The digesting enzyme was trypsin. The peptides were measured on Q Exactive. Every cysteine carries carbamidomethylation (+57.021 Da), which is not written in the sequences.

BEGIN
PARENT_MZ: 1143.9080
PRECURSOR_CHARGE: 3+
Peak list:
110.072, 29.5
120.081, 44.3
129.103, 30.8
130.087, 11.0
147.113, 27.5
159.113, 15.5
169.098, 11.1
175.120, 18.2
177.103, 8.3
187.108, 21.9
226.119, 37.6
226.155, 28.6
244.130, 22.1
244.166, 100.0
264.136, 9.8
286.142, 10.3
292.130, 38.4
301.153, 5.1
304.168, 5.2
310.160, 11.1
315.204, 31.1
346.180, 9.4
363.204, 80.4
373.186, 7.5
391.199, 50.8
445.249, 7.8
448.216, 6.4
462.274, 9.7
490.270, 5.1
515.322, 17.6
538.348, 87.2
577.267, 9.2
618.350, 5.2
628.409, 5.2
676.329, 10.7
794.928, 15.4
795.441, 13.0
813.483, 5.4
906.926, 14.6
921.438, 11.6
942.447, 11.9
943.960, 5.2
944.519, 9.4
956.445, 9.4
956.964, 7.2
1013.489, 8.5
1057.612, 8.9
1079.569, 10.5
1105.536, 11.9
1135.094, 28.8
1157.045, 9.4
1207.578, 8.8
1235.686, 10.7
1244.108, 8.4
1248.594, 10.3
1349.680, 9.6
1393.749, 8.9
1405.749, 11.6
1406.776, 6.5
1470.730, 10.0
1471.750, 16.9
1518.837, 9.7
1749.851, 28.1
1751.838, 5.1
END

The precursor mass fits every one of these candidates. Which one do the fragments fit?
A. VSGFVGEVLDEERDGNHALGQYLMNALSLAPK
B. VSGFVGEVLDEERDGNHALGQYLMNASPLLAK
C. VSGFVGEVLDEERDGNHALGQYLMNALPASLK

VSGFVGEVLDEERDGNHALGQYLMNALSLAPK, candidate A. Matched b and y ion counts: 19 for A, 16 for B and 17 for C.

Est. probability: 99%
Annotation: 147.113 = y1, 244.166 = y2, 315.204 = y3, 515.322 = y5, 628.409 = y6, 813.483 = y8, 944.519 = y9, 1057.612 = y10, 1405.749 = y13, 1518.837 = y14, 795.441 = y15 2+, 1470.730 = y27 2+, 187.108 = b2, 244.130 = b3, 391.199 = b4, 490.270 = b5, 676.329 = b7, 956.445 = b18 2+, 1105.536 = b21 2+, 129.103 = y1-H2O, 130.087 = y1-NH3, 226.155 = y2-H2O, 169.098 = b2-H2O, 226.119 = b3-H2O, 373.186 = b4-H2O, 159.113 = a2, 363.204 = a4, 462.274 = a5, 264.136 = int. QY-CO, 286.142 = int. VGE, 292.130 = int. QY, 304.168 = int. GFV, 110.072 = immonium H, 120.081 = immonium F